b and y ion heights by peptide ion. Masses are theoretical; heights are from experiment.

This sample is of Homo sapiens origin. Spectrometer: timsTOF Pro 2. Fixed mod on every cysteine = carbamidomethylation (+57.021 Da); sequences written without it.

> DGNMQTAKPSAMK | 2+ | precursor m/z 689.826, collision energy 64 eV
(287.10 100) b3
(418.14 61) b4
(436.22 51) y4
(533.28 61) y5
(661.37 76) y6
(833.45 82) y8
(943.43 11) b9
(961.51 54) y9
(1030.46 79) b10
(1092.55 29) y10

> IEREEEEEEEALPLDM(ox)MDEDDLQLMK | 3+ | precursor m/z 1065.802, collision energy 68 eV
(243.13 23) b2
(278.15 67) y2
(391.24 25) y3
(393.69 37) b6++
(399.24 21) b3
(458.21 32) b7++
(519.30 22) y4
(528.28 23) b4
(587.25 41) b9++
(619.28 22) y10++
(632.38 30) y5
(651.77 68) b10++
(657.32 6) b5
(687.29 100) b11++
(692.79 33) y11++
(743.83 28) b12++
(747.41 31) y6
(750.31 4) y12++
(786.36 38) b6
(792.36 27) b13++
(855.38 97) y14++
(862.43 28) y7
(911.92 28) y15++
(915.41 49) b7
(979.93 22) b16++
(991.48 4) y8
(1044.45 26) b8
(1045.45 13) b17++
(1106.50 23) y9
(1173.49 10) b9
(1237.54 40) y10
(1302.53 49) b10
(1339.05 19) b22++
(1373.57 26) b11
(1384.58 19) y11
(1399.08 12) y23++
(1459.63 5) b24++
(1486.65 41) b12
(1499.61 10) y12
(1583.71 24) b13
(1612.69 4) y13
(1696.79 8) b14
(1709.74 23) y14

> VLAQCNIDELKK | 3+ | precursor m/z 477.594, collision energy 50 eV
(213.16 61) b2
(275.21 95) y2
(388.29 88) y3
(517.33 65) y4
(632.36 100) y5
(859.49 83) y7
(1019.52 74) y8
(1147.58 15) y9

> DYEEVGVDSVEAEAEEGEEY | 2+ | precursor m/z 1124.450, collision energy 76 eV
(182.08 37) y1
(279.10 58) b2
(311.12 16) y2
(408.14 70) b3
(440.17 22) y3
(497.19 18) y4
(537.18 100) b4
(626.23 45) y5
(636.25 49) b5
(693.27 53) b6
(755.27 43) y6
(792.34 43) b7
(826.31 32) y7
(907.37 17) b8
(955.35 39) y8
(994.40 16) b9
(1026.39 35) y9
(1093.47 14) b10
(1155.43 41) y10
(1222.51 22) b11
(1254.50 17) y11
(1293.55 21) b12
(1341.53 4) y12
(1422.59 21) b13
(1456.56 9) y13
(1493.63 31) b14
(1555.63 20) y14
(1612.65 16) y15
(1622.67 54) b15
(1711.72 20) y16
(1751.71 30) b16
(1808.73 4) b17
(1937.78 32) b18

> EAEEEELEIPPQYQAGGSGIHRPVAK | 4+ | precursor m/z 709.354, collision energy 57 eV
(354.22 100) y6++
(570.37 42) y5
(707.43 28) y6
(717.26 39) b6
(720.89 33) y14++
(833.44 48) y16++
(877.54 6) y8
(881.97 39) y17++
(959.38 19) b8
(1021.59 22) y10
(1078.61 15) y11
(1149.65 32) y12

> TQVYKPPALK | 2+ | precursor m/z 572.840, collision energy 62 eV
(329.18 56) b3
(331.23 52) y3
(428.29 18) y4
(525.34 100) y5
(653.43 58) y6
(915.57 27) y8

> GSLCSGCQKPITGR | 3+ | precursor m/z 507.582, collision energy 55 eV
(175.12 14) y1
(232.14 16) y2
(258.14 10) b3
(272.17 3) y5++
(333.19 20) y3
(336.21 13) y6++
(446.27 16) y4
(505.21 13) b5
(543.32 100) y5
(552.28 14) y10++
(671.42 33) y6
(722.26 9) b7
(799.48 15) y7
(959.51 7) y8
(1016.53 12) y9
(1103.56 6) y10

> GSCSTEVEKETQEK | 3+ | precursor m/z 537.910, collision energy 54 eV
(253.13 40) y4++
(276.16 9) y2
(305.09 48) b3
(381.70 65) y6++
(392.12 36) b4
(404.21 45) y3
(495.76 65) y8++
(505.26 74) y4
(610.80 6) y10++
(634.30 84) y5
(734.34 57) y12++
(762.40 100) y6
(891.44 32) y7
(990.51 72) y8
(1119.55 16) y9
(1220.60 40) y10
(1307.63 26) y11